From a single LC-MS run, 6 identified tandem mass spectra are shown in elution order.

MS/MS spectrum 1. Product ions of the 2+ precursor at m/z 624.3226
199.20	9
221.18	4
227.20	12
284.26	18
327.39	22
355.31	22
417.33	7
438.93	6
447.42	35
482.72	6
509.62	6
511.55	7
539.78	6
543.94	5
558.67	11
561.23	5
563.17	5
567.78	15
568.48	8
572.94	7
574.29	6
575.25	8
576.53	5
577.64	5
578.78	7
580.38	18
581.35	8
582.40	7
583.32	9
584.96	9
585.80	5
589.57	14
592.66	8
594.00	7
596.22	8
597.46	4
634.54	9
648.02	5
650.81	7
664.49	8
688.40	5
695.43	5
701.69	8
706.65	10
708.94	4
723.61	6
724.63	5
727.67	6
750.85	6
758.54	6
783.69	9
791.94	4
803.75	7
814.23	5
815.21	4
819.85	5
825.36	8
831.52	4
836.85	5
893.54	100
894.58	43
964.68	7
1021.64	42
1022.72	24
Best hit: ILGAPTDYGANR
Conf.: firm, 99%
Not ruled out: none
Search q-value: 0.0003
Interpreted peaks: 417.33 is y4; 580.38 is y5; 695.43 is y6; 893.54 is y8; 447.42 is y8^2+; 1021.64 is y10; 567.78 is y11^2+; 227.20 is b2; 284.26 is b3; 355.31 is b4; 831.52 is b8; 199.20 is a2; 327.39 is a4; 581.35 is y5 iso1; 894.58 is y8 iso1; 1022.72 is y10 iso1

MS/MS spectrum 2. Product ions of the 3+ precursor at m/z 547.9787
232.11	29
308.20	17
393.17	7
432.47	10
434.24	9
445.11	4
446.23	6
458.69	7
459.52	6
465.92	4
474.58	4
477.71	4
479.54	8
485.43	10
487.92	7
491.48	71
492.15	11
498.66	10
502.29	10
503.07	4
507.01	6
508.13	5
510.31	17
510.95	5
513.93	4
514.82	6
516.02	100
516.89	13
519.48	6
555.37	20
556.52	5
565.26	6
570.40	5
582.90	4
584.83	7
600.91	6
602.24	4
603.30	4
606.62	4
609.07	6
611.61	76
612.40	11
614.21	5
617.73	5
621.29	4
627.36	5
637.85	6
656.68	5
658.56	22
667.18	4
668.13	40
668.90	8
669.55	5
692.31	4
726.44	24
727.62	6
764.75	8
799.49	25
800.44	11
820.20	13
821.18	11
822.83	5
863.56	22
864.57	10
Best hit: IGHIGLTSHGNPGLIR
Conf.: firm, 99%
Not ruled out: none
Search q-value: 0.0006
Interpreted peaks: 555.37 is y5; 726.44 is y7; 863.56 is y8; 432.47 is y8^2+; 582.90 is y11^2+; 611.61 is y12^2+; 668.13 is y13^2+; 491.48 is y14^3+; 510.31 is y15^3+; 308.20 is b3; 692.31 is b7; 556.52 is y5 iso1; 727.62 is y7 iso1; 864.57 is y8 iso1

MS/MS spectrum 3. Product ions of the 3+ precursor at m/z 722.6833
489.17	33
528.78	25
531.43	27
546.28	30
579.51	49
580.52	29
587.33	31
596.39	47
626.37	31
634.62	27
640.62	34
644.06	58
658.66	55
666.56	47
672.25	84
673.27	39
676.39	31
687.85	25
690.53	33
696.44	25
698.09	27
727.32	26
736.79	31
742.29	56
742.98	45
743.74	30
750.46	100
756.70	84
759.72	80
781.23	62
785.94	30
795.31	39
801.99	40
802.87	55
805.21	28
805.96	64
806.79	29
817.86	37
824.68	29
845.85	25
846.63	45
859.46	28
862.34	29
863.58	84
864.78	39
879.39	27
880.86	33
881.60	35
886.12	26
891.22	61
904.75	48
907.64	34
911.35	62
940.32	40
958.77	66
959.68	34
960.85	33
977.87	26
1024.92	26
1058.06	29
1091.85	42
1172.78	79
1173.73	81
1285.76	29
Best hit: MPVEEGDTVVDLGTGSGYALR
Conf.: good, 90%
Not ruled out: none
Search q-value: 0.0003
Interpreted peaks: 579.51 is y5; 666.56 is y6; 824.68 is y8; 881.60 is y9; 859.46 is b8; 958.77 is b9; 1172.78 is b11; 1285.76 is b12; 672.25 is b13^2+; 904.75 is b18^2+; 940.32 is b19^2+; 634.62 is b12-H2O^2+; 959.68 is b9 iso1

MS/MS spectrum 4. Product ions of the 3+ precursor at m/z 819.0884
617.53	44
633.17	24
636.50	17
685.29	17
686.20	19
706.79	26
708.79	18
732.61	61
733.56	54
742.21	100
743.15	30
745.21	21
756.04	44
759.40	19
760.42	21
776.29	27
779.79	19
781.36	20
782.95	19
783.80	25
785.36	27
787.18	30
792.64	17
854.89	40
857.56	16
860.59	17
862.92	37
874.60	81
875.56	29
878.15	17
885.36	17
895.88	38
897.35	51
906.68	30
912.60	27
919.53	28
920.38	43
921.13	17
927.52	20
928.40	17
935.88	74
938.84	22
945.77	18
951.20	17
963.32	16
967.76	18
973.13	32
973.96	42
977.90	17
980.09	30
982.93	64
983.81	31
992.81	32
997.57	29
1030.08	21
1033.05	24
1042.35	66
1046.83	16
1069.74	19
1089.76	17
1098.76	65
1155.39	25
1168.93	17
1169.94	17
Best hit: YLNDVDHVLVGADAVAADGSVINK
Conf.: good, 90%
Not ruled out: none
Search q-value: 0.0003
Interpreted peaks: 617.53 is y6; 732.61 is y7; 874.60 is y9; 857.56 is b7; 1069.74 is b9; 706.79 is b13^2+; 742.21 is b14^2+; 862.92 is b17^2+; 920.38 is b18^2+; 1155.39 is b23^2+; 875.56 is y9 iso1

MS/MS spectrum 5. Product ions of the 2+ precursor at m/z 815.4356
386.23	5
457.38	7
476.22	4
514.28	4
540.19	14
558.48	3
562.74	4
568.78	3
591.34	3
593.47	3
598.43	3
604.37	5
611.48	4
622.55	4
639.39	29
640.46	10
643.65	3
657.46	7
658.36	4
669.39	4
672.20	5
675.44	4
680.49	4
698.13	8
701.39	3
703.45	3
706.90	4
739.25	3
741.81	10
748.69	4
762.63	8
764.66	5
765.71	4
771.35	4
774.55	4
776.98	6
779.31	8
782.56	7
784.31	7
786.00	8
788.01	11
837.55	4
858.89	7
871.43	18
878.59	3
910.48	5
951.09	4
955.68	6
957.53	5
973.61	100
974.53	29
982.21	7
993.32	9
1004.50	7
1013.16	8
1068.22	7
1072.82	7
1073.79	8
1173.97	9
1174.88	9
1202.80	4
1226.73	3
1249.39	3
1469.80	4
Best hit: SAQVATVPIVDNIM(ox)R
Conf.: good, 90%
Not ruled out: none
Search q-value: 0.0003
Interpreted peaks: 973.61 is y8; 1072.82 is y9; 386.23 is b4; 457.38 is b5; 558.48 is b6; 657.46 is b7; 955.68 is y8-H2O; 1226.73 is y11-H2O; 639.39 is b7-H2O; 658.36 is b7 iso1; 974.53 is y8 iso1

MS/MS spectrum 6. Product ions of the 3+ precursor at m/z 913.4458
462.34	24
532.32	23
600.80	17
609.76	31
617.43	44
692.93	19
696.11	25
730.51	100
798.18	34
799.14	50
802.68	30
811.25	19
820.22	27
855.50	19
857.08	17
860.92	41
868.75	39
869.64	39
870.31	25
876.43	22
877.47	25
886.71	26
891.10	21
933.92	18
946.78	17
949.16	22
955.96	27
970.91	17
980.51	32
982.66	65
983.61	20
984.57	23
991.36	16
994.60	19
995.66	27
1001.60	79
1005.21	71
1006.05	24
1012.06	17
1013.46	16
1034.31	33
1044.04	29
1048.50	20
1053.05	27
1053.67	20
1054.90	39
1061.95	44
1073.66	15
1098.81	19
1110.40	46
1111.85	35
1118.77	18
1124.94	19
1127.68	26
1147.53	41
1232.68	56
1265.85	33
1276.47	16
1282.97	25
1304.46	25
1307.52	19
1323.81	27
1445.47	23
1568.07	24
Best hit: RAFDEFDVEPTTETVDGVINGGLTR
Conf.: good, 90%
Not ruled out: none
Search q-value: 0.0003
Interpreted peaks: 617.43 is y6; 730.51 is y7; 886.71 is y9; 1001.60 is y10; 1124.94 is y21^2+; 980.51 is b8; 1307.52 is b11; 820.22 is b14^2+; 1005.21 is b18^2+; 1061.95 is b19^2+; 1118.77 is b20^2+; 1147.53 is b21^2+; 984.57 is y10-NH3; 696.11 is b12-H2O^2+; 462.34 is a4; 1282.97 is b24^2+ or y24-H2O^2+

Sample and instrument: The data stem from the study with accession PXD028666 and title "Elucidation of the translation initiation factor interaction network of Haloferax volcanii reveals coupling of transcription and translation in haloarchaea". Sample organism: Haloferax volcanii. The study maps the protein-protein interaction network of archaeal translation initiation factors and RNA polymerase subunits in Haloferax volcanii. N-terminally His6-tagged baits were overproduced in deletion or wild-type strains, affinity isolated under high salt, and co-isolated proteins identified by LC-MS/MS, with DHFR-overproducing and empty-vector strains as negative controls, in three biological replicates. Nickel-chelating Sepharose affinity eluates dialyzed, trypsin digested, C18 desalted; nanoLC on 50 cm C18 column, Orbitrap Velos Pro, data-dependent CID or HCD MS/MS; Proteome Discoverer SEQUEST search. Sample conditions: material: cytoplasmic extract, nickel affinity eluate; extract: His6-tag co-affinity isolation, tryptic digest. The digestion used trypsin. Instrument used: LTQ Orbitrap Velos. Fragmentation used: CID. Fragment masses are of low resolution, good to about 0.5 m/z.